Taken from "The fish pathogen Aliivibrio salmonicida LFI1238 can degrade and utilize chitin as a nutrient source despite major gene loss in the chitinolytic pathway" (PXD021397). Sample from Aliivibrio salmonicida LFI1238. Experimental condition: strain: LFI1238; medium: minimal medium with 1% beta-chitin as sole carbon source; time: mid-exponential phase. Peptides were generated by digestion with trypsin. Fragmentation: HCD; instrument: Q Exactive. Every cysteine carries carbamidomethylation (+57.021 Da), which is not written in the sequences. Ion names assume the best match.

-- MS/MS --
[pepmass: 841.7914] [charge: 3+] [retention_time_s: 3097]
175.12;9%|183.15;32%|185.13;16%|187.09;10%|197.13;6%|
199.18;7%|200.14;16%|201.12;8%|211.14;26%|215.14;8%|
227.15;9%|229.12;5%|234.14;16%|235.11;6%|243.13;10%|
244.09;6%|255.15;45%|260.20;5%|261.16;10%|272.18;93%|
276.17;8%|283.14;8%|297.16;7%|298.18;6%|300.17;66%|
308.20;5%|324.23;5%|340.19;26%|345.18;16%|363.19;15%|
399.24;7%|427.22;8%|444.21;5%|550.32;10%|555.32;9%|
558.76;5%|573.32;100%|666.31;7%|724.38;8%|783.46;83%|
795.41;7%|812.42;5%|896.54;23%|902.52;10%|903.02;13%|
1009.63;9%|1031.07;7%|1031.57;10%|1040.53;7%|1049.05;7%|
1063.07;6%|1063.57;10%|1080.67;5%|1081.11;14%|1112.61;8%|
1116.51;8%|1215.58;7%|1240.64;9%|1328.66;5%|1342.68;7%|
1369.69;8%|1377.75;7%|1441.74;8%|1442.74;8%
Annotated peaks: 573.32: y5+, 272.18: a2+, 783.46: y7+, 300.17: b2+, 183.15: int LP-CO, 211.14: int LP, 340.19: int PIE, 896.54: y8+, 185.13: int LA, 345.18: y3-H2O+, 234.14: y2+, 363.19: y3+, 903.02: y16++ isotope, 902.52: y16++, 243.13: int IE, 1063.57: y19++ isotope, 550.32: int PLPIE, 1031.57: y19-CH4SO++ isotope, 1009.63: y9+, 555.32: y5-H2O+, 1112.61: y20++, 427.22: int PIES, 215.14: int IE-CO, 724.38: int PNRDQL, 399.24: b3+, 1031.07: y19-CH4SO++, 1063.07: y19++, 244.09: int DQ, 308.20: int PLP, 1080.67: y10+, 324.23: int ILP
Call: WLVSSM[Oxidation]PNRDQLAILPLPIESK
Chance of being right: 90%
Other contenders: -
Monoisotopic mass: 2522.3567 Da | Source protein: Probable HTH-type transcriptional regulator LeuO (leuO, B6EMM9) | Neutral mass: 2522.352 Da | Order not fixed by the main ion series: W1-L2, S4-M6, P7-L12, P16-L17, P18-I19, S21-K22